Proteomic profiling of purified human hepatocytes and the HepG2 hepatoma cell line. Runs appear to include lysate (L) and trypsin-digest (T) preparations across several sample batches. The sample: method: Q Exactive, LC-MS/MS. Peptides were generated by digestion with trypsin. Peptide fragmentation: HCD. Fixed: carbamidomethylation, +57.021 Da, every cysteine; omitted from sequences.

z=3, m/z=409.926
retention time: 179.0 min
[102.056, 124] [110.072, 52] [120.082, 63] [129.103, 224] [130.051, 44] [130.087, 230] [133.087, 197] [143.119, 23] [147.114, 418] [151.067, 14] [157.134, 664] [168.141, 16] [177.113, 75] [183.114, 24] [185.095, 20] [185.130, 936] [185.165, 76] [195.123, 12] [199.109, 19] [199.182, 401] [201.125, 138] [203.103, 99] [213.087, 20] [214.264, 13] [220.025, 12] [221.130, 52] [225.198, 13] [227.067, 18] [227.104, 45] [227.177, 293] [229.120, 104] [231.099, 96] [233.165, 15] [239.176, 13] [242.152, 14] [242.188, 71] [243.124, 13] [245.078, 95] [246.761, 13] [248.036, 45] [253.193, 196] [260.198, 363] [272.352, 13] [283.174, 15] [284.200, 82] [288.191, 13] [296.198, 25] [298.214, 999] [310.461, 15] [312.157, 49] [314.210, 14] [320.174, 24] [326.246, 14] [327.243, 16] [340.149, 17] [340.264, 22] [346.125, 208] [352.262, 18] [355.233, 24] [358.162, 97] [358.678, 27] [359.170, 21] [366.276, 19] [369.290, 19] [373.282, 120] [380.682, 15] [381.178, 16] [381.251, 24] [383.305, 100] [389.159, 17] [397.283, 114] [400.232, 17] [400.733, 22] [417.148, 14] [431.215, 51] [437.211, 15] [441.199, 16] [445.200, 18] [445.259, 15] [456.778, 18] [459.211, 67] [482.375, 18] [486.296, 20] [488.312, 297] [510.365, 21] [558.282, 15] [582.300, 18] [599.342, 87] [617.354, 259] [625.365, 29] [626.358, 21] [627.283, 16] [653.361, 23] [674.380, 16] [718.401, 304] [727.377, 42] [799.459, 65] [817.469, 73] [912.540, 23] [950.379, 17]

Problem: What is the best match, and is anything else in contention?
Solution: ALLLVTEDILK (secure, 99%)

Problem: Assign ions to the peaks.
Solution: 298.214 = b(3), 185.130 = b(2), 157.134 = a(2), 147.114 = y(1), 199.182 = internal LL-CO, 260.198 = y(2), 718.401 = y(6), 488.312 = y(4), 227.177 = internal LL, 617.354 = y(5), 130.087 = y(1)-NH3, 129.103 = y(1)-H2O, 346.125 = internal TED, 201.125 = internal VT, 102.056 = immonium E, 373.282 = y(3), 229.120 = internal DI, 203.103 = internal TE-CO, 358.162 = internal EDI, 231.099 = internal TE, 245.078 = internal ED, 599.342 = y(5)-H2O, 817.469 = y(7), 242.188 = y(2)-H2O, 459.211 = internal TEDI, 799.459 = y(7)-H2O, 296.198 = internal LVT-H2O, 183.114 = internal VT-H2O, 912.540 = y(8)-H2O, 340.264 = internal LLL, 510.365 = b(5), 213.087 = internal TE-H2O, 456.778 = y(8)-H2O^2, 227.067 = internal ED-H2O, 482.375 = a(5), 400.232 = y(7)-H2O^2, 326.246 = internal LLV, 314.210 = internal LVT